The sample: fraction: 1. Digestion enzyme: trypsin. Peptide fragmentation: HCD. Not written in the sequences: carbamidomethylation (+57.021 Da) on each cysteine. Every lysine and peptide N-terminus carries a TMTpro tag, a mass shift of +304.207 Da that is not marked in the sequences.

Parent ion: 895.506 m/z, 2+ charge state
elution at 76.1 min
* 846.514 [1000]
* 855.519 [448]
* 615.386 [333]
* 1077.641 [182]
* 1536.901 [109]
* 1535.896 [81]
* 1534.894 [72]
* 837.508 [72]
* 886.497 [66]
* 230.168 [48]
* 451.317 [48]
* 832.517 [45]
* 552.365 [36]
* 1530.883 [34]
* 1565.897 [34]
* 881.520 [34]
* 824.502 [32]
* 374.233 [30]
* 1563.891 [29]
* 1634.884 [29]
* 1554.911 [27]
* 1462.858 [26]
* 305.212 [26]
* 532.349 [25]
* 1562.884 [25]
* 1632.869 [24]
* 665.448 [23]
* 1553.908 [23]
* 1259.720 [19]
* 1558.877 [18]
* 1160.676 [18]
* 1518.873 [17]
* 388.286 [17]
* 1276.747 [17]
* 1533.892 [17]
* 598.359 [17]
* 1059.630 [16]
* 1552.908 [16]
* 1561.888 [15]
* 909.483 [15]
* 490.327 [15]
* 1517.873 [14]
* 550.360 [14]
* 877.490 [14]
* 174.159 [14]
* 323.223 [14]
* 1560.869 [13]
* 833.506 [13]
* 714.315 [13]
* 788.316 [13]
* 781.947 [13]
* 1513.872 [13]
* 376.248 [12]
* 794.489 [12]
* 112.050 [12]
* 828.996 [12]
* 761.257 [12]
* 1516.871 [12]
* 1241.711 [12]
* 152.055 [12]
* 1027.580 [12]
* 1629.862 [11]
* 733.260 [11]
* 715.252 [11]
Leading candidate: ART(+79.97)PVSELTK (prob. 99%)
PTMs: phosphorylation on T3 | Monoisotopic mass: 1788.9996 Da | Cleavages seen: 8 of 9 | Order not shown by the fragments: P4-V5
What each peak is: 451.32: y1, 552.37: y2, 665.45: y3, 794.49: y4, 881.52: y5, 1077.64: y7, 376.25: b1, 532.35: b2, 909.48: b5, 1059.63: y7-18, 1160.68: y8-98, 615.39: b3-98, 1027.58: b7-98, 1241.71: b9-98, 846.51: precursor-98^2, 886.50: precursor-18^2, 305.21: whole tag